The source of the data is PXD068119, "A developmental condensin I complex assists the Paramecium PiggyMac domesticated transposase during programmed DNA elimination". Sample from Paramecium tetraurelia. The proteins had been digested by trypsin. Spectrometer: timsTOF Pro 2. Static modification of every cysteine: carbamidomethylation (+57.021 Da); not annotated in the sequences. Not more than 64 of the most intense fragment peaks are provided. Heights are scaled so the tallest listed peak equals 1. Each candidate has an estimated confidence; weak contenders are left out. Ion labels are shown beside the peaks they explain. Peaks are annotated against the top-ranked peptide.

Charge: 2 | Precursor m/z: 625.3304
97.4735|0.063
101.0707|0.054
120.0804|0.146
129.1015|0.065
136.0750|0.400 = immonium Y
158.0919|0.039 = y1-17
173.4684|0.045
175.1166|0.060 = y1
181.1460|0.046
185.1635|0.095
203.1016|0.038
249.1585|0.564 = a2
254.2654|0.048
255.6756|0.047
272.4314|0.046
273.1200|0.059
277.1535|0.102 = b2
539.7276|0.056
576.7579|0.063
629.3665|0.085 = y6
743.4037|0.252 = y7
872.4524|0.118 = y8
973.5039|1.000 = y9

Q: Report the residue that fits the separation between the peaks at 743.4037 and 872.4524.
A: The two peaks differ by 129.0487; this matches glutamate (E), residue mass 129.0426.

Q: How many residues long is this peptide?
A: Peptide length = 11 residues.

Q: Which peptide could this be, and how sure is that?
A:
  YITENGLAVNR (very high)